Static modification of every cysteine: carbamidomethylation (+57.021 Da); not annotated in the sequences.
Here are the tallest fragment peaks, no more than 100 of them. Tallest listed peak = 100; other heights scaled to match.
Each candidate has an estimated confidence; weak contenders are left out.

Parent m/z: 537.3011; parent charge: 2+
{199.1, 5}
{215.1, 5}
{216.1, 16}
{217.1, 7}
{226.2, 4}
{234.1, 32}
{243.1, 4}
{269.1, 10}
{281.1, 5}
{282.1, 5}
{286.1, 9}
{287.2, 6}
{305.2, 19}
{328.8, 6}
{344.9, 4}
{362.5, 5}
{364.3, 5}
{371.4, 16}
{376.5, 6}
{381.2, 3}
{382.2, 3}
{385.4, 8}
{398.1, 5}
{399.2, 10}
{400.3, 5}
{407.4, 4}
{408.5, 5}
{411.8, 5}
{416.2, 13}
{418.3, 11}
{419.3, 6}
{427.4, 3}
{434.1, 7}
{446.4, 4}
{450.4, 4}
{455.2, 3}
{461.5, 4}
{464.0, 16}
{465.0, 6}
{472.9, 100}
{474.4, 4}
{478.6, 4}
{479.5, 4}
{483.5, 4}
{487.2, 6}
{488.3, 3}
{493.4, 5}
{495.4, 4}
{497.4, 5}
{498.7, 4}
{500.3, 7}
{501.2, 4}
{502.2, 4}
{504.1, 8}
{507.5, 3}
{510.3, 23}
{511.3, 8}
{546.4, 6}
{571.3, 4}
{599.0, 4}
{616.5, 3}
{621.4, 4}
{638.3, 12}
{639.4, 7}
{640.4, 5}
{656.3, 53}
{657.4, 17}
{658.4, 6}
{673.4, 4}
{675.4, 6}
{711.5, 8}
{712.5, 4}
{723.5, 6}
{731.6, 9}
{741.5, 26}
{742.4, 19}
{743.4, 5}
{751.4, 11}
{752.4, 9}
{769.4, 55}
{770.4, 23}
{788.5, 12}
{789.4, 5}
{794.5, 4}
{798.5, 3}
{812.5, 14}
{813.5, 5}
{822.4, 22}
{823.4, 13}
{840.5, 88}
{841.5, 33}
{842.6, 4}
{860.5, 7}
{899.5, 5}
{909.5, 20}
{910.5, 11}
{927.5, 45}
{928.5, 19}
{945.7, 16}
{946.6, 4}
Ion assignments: 234.1 -> y2, 305.2 -> y3, 418.3 -> y4, 546.4 -> y5, 675.4 -> y6, 788.5 -> y7, 472.9 -> y8²⁺, 286.1 -> b2, 399.2 -> b3, 656.3 -> b5, 769.4 -> b6, 840.5 -> b7, 927.5 -> b8, 216.1 -> y2-H2O, 269.1 -> b2-NH3, 381.2 -> b3-H2O, 510.3 -> b4-H2O, 638.3 -> b5-H2O, 751.4 -> b6-H2O, 822.4 -> b7-H2O, 909.5 -> b8-H2O, 371.4 -> a3, 741.5 -> a6, 812.5 -> a7, 770.4 -> b6 isotope, 789.4 -> y7 isotope, 841.5 -> b7 isotope, 928.5 -> b8 isotope
Candidate: ERLEQIASK [99%]
Calculated monoisotopic mass: 1072.5877 Da; Mass error: -0.0 ppm; Share of listed intensity explained: 62%; Bond coverage: 8 of 8; Protein match: ABC transporter substrate-binding protein PnrA-like domain-containing protein (mhp623, Q5ZZT4); Residues: 277-285; Protein's organism: Mesomycoplasma hyopneumoniae; Precursor neutral mass: 1072.588 Da; Residues whose order the peaks leave open: none

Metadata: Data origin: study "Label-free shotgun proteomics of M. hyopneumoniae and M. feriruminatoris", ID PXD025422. Species in the dataset: Mesomycoplasma hyopneumoniae 232 and Mycoplasma feriruminatoris. Conditions of this sample: strain: 232; material: cells; medium: Hayflick medium without glucose with 0.5% sodium pyruvate; time: 48 h growth. The proteins were cleaved with trypsin. Fragmentation was carried out by CID, with LTQ Orbitrap Velos as the instrument. Fragment masses are of low resolution, good to about 0.5 m/z.